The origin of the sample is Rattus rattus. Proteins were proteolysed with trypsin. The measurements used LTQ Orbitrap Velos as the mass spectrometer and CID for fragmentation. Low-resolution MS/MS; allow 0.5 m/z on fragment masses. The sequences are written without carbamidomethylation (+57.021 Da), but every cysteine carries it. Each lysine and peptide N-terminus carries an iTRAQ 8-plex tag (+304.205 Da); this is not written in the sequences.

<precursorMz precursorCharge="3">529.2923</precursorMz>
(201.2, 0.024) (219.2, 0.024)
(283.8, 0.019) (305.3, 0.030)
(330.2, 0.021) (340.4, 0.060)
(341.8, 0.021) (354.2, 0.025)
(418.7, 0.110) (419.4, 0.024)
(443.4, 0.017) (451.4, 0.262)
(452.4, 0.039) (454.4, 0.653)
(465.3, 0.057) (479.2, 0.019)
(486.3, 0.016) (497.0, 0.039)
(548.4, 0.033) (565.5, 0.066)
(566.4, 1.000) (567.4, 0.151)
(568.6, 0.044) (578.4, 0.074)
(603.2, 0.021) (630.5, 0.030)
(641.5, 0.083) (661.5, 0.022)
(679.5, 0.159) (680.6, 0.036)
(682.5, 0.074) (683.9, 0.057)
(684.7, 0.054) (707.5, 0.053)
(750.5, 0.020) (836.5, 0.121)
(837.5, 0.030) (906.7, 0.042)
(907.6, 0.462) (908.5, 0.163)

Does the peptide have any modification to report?
No modification to report.

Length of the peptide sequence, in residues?
A total of 8 residues.

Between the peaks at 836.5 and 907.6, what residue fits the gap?
The gap comes to 71.1. The residue that fits is alanine (A), residue mass 71.0.

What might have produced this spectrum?
CIEEAIDK (confidence 0.99)

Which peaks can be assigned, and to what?
566.4  y2
454.4  b5^2
907.6  b5
451.4  y1
908.5  b5 M+1
679.5  y3
567.4  y2 M+1
836.5  b4
418.7  b4^2
578.4  b2
340.4  y3^2
465.3  b1
707.5  b3
452.4  y1 M+1
680.6  y3 M+1
548.4  y2-H2O
837.5  b4 M+1
661.5  y3-H2O
750.5  y4

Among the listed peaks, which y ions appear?
y1, y2, y3 and y4.

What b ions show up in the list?
b1, b2, b3, b4 and b5.

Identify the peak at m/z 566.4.
The peak at m/z 566.4 is assigned to y2, which represents the last 2 residues (DK), charge 1+.